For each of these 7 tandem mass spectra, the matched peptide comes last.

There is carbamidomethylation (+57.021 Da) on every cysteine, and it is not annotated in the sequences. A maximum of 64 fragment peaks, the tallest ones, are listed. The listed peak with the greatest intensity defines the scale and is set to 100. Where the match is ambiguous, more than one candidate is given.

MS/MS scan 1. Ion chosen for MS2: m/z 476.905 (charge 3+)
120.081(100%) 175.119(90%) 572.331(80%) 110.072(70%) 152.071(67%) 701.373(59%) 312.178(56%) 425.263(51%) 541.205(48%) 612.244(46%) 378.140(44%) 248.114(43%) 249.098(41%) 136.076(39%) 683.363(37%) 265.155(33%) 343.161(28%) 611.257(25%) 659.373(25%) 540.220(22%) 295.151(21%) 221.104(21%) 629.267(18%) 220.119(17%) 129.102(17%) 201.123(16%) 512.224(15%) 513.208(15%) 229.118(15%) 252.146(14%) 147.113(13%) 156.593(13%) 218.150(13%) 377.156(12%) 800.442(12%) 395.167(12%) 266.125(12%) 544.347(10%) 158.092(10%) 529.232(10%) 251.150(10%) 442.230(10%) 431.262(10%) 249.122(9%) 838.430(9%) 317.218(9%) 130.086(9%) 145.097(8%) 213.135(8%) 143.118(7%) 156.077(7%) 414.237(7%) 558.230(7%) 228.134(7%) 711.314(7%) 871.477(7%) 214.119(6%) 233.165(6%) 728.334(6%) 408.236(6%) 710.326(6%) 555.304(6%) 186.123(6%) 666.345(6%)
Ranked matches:
1) QHEYAVEFLHR	99%
Precursor neutral mass: 1427.693 Da
Fragment assignments:
immonium H: 110.072
immonium F: 120.081
immonium Y: 136.076
y2++: 156.593
y1-NH3: 158.092
y1: 175.119
int(VE-CO): 201.123
y3++: 213.135
int(VE): 229.118
b2-H2O: 248.114
b2-NH3: 249.098
int(LH): 251.150
b2: 266.125
y2-NH3: 295.151
y2: 312.178
b3-H2O: 377.156
b3-NH3: 378.140
b3: 395.167
y3-NH3: 408.236
y3: 425.263
b4-H2O: 540.220
b4-NH3: 541.205
y4-NH3: 555.304
b4: 558.230
y4: 572.331
b5-H2O: 611.257
b5-NH3: 612.244
b5: 629.267
y5-H2O: 683.363
y5: 701.373
b6-H2O: 710.326
b6-NH3: 711.314
b6: 728.334
y6: 800.442
y7: 871.477

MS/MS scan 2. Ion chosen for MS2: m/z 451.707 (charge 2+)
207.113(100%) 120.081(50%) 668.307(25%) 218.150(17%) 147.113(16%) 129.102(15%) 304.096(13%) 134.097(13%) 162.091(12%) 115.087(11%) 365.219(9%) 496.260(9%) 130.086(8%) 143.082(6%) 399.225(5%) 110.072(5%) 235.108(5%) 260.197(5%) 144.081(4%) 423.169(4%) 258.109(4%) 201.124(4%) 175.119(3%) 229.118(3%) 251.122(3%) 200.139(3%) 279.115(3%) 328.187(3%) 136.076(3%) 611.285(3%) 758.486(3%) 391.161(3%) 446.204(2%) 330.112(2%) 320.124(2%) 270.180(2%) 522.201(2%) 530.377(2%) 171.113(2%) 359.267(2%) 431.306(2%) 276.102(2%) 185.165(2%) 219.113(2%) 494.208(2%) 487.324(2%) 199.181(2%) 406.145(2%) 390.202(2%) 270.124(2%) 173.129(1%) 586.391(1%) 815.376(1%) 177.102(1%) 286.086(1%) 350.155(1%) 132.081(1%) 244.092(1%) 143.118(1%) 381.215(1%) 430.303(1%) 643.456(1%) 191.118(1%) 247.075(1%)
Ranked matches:
1) SFGDMFAK	99%
Precursor neutral mass: 901.399 Da
Fragment assignments:
immonium F: 120.081
y1-H2O: 129.102
y1-NH3: 130.086
y1: 147.113
int(FA-CO): 191.118
y2-H2O: 200.139
y2-NH3: 201.124
a2: 207.113
y2: 218.150
int(FA): 219.113
b2: 235.108
int(DM): 247.075
int(MF-CO): 251.122
int(MF): 279.115
int(GDM): 304.096
int(FGD): 320.124
int(MFA): 350.155
y3: 365.219
y4: 496.260
y5: 611.285
y6: 668.307
y7: 815.376

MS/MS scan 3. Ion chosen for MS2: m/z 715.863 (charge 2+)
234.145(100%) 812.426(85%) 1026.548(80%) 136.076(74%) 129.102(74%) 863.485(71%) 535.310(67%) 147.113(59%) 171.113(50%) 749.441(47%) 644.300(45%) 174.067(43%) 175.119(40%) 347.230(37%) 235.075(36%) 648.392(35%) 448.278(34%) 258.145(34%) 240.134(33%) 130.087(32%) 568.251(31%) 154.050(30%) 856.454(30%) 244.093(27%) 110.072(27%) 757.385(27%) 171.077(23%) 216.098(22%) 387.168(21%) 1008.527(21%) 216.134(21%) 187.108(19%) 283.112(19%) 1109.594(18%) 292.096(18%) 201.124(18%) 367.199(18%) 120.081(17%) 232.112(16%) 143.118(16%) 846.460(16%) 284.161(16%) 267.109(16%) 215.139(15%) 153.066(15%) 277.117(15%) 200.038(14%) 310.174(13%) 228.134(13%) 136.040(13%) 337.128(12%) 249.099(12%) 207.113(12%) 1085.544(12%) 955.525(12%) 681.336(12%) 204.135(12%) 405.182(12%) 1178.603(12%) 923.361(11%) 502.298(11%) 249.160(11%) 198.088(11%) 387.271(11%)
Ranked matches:
1) LGSM(+15.99)YNTLSTLSK	99%
Precursor neutral mass: 1429.711 Da
Fragment assignments:
y1-H2O: 129.102
y1-NH3: 130.087
immonium Y: 136.076
a2: 143.118
y1: 147.113
b2: 171.113
int(NT-H2O): 198.088
int(LS): 201.124
int(TL): 215.139
int(NT): 216.098
y2-H2O: 216.134
y2: 234.145
int(SM(+15.99)): 235.075
b3-H2O: 240.134
b3: 258.145
int(GSM(+15.99)): 292.096
y3: 347.230
b4-H2O: 387.168
b4: 405.182
y4: 448.278
y5: 535.310
y6: 648.392
y7: 749.441
y8-NH3: 846.460
y8: 863.485
y9: 1026.548

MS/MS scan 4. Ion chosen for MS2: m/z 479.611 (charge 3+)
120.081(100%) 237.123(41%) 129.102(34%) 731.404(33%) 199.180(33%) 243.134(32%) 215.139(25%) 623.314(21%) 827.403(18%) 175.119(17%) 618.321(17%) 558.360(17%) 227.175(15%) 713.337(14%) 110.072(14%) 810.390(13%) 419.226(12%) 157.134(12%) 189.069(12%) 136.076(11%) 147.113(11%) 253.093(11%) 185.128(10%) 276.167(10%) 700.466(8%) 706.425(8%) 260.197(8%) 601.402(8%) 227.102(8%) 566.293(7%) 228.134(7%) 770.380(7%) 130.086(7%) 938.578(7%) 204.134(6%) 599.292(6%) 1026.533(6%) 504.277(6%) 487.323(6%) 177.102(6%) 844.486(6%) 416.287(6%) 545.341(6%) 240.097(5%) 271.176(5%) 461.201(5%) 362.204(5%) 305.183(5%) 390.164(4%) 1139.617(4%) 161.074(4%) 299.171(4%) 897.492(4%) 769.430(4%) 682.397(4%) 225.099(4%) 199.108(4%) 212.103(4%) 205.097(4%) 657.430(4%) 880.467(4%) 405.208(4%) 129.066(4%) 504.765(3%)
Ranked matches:
1) LALLEQSHSVAIR	90%
Precursor neutral mass: 1435.811 Da
Fragment assignments:
immonium H: 110.072
a2: 157.134
y1: 175.119
b2: 185.128
y2-NH3: 271.176
y9-H2O++: 504.765
y5: 545.341
y6: 682.397
y7: 769.430
y8-NH3: 880.467
y8: 897.492
y9: 1026.533
y10: 1139.617

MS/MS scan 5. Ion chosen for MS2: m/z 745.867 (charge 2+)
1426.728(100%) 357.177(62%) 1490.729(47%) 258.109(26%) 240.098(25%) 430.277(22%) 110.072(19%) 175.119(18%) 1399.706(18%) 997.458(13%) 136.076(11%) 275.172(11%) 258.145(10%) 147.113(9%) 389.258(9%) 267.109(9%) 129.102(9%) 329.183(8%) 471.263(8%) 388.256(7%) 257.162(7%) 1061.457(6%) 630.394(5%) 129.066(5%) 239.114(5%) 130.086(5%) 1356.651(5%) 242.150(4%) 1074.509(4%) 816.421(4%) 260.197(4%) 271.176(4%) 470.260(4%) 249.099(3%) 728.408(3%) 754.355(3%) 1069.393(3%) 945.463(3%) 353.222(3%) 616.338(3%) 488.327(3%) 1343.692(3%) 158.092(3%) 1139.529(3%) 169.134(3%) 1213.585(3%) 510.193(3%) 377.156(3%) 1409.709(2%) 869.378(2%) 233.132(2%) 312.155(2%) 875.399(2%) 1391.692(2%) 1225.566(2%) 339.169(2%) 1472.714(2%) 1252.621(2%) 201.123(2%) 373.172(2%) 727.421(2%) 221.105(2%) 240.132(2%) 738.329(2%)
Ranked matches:
1) M(+15.99)LREEAEADAALR	90%
Precursor neutral mass: 1489.719 Da
Fragment assignments:
y1-NH3: 158.092
y1: 175.119
a2: 233.132
y2-NH3: 271.176
y4: 430.277
y6: 616.338
y8: 816.421
b7: 875.399
y9: 945.463
b9-CH4SO: 997.458
b9: 1061.457
y10: 1074.509
b11-CH4SO: 1139.529
y11-NH3: 1213.585
b12-CH4SO: 1252.621
y12: 1343.692
prec: 1490.729

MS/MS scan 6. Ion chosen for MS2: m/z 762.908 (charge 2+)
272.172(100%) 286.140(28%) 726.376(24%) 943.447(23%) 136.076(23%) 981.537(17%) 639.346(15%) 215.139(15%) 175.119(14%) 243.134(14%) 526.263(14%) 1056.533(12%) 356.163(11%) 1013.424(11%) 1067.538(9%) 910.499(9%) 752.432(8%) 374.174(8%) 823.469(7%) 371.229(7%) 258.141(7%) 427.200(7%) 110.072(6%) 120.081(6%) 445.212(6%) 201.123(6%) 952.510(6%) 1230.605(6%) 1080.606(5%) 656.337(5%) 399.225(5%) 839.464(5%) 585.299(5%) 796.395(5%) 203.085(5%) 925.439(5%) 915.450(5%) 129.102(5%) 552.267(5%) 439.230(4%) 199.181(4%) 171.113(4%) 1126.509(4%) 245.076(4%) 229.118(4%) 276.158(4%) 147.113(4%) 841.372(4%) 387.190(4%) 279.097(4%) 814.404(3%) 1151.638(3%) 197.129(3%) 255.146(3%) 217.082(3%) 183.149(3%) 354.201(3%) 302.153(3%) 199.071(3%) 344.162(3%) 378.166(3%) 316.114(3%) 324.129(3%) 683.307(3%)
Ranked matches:
1) EIMAVAAIPLEDPR	99%
Precursor neutral mass: 1523.801 Da
Fragment assignments:
int(AV): 171.113
y1: 175.119
int(MA): 203.085
a2: 215.139
int(ED-CO): 217.082
b2: 243.134
int(ED): 245.076
y2-NH3: 255.146
y2: 272.172
int(MAV): 302.153
b3-H2O: 356.163
b3: 374.174
b4-H2O: 427.200
b4: 445.212
int(PLEDP): 552.267
y6: 726.376
y7: 839.464
y8: 910.499
y9: 981.537
y10: 1080.606
y11: 1151.638

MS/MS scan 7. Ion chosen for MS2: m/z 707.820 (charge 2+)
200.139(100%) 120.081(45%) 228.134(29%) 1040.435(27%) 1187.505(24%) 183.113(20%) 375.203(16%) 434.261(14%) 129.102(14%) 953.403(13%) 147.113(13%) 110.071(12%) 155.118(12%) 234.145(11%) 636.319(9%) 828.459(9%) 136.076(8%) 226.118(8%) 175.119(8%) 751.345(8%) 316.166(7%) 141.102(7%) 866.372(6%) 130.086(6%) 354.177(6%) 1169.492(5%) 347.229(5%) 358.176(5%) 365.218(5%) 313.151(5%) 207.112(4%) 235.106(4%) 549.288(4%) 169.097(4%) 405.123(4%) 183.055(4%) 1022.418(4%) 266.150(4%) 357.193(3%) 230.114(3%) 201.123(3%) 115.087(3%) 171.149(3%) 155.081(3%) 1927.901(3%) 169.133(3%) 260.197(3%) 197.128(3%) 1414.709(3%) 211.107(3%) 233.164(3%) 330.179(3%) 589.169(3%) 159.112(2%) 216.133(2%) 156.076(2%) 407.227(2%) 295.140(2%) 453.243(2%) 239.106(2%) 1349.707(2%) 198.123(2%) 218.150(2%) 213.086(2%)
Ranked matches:
1) NLFSSDDSDSLSK	99%
Precursor neutral mass: 1413.625 Da
Fragment assignments:
immonium F: 120.081
y1-H2O: 129.102
y1-NH3: 130.086
y1: 147.113
int(SL-H2O): 183.113
a2: 200.139
int(SL): 201.123
int(FS-CO): 207.112
b2-NH3: 211.107
y2-H2O: 216.133
b2: 228.134
y2: 234.145
int(FS): 235.106
y3: 347.229
b3-H2O: 357.193
b3-NH3: 358.176
b3: 375.203
int(SSDD): 405.123
y4: 434.261
y5: 549.288
y6: 636.319
y7: 751.345
y8: 866.372
y9: 953.403
y10-H2O: 1022.418
y10: 1040.435
y11-H2O: 1169.492
y11: 1187.505

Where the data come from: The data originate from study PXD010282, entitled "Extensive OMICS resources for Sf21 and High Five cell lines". The study's record names Spodoptera frugiperda and Trichoplusia ni. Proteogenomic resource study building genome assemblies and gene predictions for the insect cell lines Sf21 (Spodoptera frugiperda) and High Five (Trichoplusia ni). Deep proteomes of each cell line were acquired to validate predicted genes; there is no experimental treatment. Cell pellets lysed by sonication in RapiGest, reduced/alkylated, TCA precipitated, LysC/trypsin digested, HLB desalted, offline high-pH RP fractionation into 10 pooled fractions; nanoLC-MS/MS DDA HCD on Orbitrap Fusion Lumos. Digested with trypsin. Peaks come from MaxQuant's processed lists, in which most multiply charged fragments are given as 1+.